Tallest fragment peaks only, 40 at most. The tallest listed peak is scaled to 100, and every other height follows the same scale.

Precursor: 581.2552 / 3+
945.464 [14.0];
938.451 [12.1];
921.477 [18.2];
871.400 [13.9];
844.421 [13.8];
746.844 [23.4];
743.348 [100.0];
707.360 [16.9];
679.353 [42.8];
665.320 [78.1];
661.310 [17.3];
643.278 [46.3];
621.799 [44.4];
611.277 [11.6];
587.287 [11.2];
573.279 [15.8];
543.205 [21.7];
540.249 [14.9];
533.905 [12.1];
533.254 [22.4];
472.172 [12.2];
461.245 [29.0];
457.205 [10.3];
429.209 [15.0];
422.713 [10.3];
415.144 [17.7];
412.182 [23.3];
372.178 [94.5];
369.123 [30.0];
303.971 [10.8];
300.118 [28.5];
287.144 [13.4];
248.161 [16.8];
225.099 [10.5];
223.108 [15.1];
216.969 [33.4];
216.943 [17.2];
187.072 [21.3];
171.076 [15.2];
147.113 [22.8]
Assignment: GENGVP(+15.99)GEDGAP(+15.99)GPM(+15.99)GPR
Reliability: 20%
Alternatives: GENGVP(+15.99)GEDGAP(+15.99)GP(+15.99)MGPR [5%]; GENGVP(+15.99)GEDGAP(+15.99)GPMGP(+15.99)R [5%]; none of these [70%]
Neutral mass: 1740.744 Da
Annotated peaks, assuming the first: y7 at 743.348; y7++ at 372.178; y13++ at 643.278; y7-CH4SO at 679.353; int(P(+15.99)GE) at 300.118; int(P(+15.99)GEDGA) at 543.205; b2 at 187.072; int(P(+15.99)GED) at 415.144; y5 at 573.279; a5 at 429.209; y9 at 871.400; y5++ at 287.144; y13-CH4SO++ at 611.277; b5 at 457.205

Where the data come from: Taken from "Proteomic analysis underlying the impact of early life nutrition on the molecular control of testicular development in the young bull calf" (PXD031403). The material is from Bos taurus. Sample details: material: testes parenchyma. Proteolysis was carried out with trypsin. How were the spectra acquired? On Q Exactive, using HCD.